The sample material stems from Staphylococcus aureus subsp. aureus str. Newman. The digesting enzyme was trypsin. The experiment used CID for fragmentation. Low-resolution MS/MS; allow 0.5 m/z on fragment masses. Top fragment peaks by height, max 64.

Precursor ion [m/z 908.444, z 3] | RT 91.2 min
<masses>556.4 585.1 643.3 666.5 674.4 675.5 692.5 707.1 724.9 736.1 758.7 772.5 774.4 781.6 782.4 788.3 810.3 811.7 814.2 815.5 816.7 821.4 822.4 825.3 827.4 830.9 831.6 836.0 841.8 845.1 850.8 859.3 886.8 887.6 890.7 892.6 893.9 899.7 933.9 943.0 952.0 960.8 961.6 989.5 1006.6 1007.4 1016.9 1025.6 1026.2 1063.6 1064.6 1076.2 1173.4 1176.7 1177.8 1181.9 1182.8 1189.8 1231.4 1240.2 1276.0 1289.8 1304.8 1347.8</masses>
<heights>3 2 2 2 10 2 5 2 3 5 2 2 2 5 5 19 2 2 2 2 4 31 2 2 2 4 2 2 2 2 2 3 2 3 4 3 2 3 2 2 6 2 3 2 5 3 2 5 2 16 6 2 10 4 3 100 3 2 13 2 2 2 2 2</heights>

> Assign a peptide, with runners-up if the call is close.
VYVPNDDEGRTTTVIGNAFPDSEVK - high, 99%

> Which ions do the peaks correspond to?
y6: 674.4
y8: 892.6
y9: 1006.6
y10: 1063.6
y11: 1176.7
y20^2: 1076.2
y22^2: 1181.9
y22^3: 788.3
y23^2: 1231.4
b12: 1347.8
b13^2: 724.9
b14^2: 774.4
b19^2: 1025.6
b5-NH3: 556.4
y7 or y23^3: 821.4
y6 isotope: 675.5
y9 isotope: 1007.4
y10 isotope: 1064.6
y11 isotope: 1177.8